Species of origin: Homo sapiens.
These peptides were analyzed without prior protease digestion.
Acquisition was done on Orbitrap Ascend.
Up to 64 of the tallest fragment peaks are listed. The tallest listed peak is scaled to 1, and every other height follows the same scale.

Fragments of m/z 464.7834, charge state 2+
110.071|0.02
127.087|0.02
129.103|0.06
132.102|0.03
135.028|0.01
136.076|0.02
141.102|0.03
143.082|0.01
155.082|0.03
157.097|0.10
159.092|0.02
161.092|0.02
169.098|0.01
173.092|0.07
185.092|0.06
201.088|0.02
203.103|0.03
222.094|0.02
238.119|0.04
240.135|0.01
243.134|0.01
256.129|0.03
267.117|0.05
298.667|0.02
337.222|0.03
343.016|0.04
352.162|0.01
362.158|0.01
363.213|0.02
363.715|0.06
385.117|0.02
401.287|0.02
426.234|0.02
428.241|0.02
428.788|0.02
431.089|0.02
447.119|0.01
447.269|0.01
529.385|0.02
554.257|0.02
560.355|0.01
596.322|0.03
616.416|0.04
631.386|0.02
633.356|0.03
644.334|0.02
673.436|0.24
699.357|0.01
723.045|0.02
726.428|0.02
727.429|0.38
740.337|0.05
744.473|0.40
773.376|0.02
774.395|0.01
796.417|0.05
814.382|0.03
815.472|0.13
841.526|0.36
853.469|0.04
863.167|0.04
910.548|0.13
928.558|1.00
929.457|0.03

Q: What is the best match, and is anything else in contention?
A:
1. SPAGSKLRL [near certain]

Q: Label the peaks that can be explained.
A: 132.102 -> y1 | 157.097 -> a2 | 185.092 -> b2 | 238.119 -> b3-H2O | 256.129 -> b3 | 337.222 -> y6++ | 401.287 -> y3 | 529.385 -> y4 | 616.416 -> y5 | 673.436 -> y6 | 744.473 -> y7 | 841.526 -> y8 | 928.558 -> precursor

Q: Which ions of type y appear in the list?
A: y1, y3, y4, y5, y6, y7 and y8.